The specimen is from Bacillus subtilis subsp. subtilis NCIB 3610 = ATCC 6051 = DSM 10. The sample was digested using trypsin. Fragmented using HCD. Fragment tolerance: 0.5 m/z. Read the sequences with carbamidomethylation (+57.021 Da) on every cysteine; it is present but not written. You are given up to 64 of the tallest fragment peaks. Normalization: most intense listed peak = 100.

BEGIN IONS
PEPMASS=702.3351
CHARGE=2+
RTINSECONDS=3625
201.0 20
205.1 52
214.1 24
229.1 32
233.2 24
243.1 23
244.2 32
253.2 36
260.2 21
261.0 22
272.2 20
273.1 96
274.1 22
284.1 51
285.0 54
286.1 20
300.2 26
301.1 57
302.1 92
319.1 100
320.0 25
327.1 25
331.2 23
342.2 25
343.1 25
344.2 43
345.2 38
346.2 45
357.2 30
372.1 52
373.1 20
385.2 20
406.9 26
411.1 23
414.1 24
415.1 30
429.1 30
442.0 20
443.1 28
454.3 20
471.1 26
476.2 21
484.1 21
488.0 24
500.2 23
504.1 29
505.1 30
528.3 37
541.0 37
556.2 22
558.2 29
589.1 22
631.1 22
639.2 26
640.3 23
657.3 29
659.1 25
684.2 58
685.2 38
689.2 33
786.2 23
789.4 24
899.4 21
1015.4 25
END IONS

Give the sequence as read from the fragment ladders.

The precursor ion at m/z 702.3351 carries charge 2+, so its neutral mass is 1402.656 Da.

From the C-terminus, the y series, with water plus one proton (19.018) as its origin:
y1 205.1: +186.1 = W
y2 319.1: +114.0 = N
y3 505.1: +186.0 = W
Taking the last y ion from MH+ leaves 898.6 = a stretch that the mass alone does not identify

b series, N-terminal residue first, counted from a proton (1.007):
b? 273.1: +272.1 = a stretch that the mass alone does not identify
b? 372.1: +99.0 = V
b? 429.1: +57.0 = G
b? 558.2: +129.1 = E
b? 657.3: +99.1 = V
b? 786.2: +128.9 = E
b? 899.4: +113.2 = L/I
Spacing between the final b ion and MH+ minus water: 486.3 = a stretch that the mass alone does not identify

These singly charged ions give only part of the sequence: [272.1 Da]VGEVELWNW. Mass does not tell L from I, so L stands for either.

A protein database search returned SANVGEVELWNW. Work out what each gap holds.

SAN accounts for the 272.1 gap (calc. 272.112).
Peptide mass: 1402.652 Da (calculated).

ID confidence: 0.99
Annotated peaks:
y2 319.1
b3 273.1
b4 372.1
y1 205.1
a4 344.2
b5 429.1
y3 505.1
b6 558.2
b7 657.3
b7-H2O 639.2
y8-NH3 1015.4
b5-H2O 411.1
b8 786.2
b9 899.4